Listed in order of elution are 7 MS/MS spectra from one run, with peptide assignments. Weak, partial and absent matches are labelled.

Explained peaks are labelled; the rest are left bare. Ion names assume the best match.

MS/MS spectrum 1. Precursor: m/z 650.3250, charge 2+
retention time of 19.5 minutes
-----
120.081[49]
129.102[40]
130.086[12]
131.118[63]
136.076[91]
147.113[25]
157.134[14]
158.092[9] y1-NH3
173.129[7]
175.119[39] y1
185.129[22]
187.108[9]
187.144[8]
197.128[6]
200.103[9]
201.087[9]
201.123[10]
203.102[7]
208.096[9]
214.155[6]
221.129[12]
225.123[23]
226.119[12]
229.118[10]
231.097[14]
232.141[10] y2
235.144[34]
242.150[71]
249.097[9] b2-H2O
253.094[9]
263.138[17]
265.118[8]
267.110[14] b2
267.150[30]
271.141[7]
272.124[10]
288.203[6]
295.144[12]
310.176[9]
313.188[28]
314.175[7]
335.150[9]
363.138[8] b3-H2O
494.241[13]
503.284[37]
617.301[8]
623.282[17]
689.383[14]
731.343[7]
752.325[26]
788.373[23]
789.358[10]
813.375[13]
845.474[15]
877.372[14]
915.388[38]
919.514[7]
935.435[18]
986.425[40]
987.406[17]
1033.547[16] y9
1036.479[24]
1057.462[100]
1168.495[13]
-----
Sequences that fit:
1) EHNMTILQTGR (60%)
2) another sequence or form (40%)

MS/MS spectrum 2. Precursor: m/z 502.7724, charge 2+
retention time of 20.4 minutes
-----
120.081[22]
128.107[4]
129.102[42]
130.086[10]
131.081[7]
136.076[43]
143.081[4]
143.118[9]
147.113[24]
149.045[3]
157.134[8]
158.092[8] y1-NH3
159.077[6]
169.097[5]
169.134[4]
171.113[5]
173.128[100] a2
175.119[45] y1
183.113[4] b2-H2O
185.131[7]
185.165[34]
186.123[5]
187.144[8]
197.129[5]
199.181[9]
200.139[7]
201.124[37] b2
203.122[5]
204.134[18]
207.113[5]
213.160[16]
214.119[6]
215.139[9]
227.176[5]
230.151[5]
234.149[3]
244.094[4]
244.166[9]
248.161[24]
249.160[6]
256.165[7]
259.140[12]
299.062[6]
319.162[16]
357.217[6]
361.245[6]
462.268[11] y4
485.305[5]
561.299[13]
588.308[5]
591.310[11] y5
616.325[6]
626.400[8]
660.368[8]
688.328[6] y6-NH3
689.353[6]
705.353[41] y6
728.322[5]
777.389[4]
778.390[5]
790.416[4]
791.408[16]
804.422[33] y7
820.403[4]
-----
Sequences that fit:
1) SLVNESLSR (90%)

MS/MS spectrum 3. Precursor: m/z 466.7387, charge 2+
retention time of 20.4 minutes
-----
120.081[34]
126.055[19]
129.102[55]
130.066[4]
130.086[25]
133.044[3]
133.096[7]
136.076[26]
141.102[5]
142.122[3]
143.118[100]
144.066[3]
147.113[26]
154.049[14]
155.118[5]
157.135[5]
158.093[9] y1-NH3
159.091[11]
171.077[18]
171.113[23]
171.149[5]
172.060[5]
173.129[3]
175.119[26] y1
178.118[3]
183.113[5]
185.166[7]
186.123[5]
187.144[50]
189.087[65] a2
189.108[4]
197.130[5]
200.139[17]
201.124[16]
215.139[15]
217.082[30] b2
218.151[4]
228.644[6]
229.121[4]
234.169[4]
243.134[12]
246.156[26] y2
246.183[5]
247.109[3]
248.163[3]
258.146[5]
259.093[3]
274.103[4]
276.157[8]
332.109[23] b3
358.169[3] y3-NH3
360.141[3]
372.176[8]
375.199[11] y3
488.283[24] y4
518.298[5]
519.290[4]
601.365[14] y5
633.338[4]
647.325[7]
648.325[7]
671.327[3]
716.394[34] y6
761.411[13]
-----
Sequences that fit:
1) SEDILEAR (95%)

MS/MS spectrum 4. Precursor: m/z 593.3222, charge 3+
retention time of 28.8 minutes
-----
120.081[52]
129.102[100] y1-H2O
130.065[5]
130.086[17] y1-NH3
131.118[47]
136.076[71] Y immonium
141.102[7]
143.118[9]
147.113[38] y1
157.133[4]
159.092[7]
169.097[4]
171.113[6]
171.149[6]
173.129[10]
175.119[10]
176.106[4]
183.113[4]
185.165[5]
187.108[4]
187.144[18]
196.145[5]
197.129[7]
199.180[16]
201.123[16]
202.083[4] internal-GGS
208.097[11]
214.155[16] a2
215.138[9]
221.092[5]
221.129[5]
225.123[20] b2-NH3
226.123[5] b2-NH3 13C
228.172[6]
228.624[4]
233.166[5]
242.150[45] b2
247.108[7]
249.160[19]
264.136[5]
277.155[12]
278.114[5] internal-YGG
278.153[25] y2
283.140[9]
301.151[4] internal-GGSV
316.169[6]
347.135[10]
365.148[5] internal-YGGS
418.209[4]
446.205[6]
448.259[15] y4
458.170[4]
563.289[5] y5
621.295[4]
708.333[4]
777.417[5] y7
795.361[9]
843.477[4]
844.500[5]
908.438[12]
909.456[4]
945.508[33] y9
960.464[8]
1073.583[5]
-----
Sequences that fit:
1) IQYGGSVKPATIDGLMK (99%)

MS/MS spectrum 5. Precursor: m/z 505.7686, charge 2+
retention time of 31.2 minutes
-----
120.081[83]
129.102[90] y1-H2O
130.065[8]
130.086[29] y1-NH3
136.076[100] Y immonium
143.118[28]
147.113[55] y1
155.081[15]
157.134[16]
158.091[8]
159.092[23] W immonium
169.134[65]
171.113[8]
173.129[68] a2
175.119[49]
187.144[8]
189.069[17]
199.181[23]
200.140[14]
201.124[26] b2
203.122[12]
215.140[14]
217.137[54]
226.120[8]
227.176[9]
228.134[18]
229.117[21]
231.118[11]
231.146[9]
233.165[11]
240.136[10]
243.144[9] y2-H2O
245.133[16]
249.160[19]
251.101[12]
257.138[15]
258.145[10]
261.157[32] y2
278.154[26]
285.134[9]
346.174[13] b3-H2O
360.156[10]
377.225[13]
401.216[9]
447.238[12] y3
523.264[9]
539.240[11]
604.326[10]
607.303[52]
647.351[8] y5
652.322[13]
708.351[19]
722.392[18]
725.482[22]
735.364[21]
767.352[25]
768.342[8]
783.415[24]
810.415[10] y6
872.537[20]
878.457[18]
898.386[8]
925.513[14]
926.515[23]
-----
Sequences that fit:
1) SIYSIWNK (80%)
2) another sequence or form (20%)

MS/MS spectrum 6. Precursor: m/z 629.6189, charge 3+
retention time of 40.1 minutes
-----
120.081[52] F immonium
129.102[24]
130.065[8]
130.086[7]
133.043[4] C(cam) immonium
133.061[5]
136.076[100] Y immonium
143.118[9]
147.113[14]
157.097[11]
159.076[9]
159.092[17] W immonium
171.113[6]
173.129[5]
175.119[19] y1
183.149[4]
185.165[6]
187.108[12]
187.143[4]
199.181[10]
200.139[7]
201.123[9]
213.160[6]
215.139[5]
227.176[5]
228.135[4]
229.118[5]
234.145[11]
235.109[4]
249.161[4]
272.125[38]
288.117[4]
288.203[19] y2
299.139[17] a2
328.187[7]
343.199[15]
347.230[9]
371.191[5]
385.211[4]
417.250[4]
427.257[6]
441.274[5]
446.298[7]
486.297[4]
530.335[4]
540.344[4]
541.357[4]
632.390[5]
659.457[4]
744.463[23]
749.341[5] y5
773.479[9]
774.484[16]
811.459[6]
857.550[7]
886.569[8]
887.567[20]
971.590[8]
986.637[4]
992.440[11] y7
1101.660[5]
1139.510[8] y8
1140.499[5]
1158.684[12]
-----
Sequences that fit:
1) YYGLNHFGWWC(cam)DIR (65%)
2) another sequence or form (35%)

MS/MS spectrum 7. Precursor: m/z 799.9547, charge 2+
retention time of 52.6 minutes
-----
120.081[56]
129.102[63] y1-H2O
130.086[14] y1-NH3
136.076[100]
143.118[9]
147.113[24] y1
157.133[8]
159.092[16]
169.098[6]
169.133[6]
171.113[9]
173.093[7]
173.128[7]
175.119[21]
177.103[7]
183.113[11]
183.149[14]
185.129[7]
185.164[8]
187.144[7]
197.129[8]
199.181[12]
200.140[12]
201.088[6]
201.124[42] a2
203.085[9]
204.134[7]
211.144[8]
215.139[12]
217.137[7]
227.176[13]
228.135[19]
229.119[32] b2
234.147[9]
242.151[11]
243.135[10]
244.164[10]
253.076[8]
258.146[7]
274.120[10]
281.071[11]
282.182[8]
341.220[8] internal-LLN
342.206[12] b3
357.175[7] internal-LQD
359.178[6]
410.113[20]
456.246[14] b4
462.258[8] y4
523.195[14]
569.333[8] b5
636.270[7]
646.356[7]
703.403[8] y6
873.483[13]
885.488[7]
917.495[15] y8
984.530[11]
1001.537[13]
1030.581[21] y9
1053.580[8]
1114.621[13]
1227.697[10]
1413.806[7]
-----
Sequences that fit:
1) DLLNILDVLQDSIK (95%)

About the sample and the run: Protein cleavage by trypsin. Instrument used: Q Exactive HF. Fragmentation used: HCD.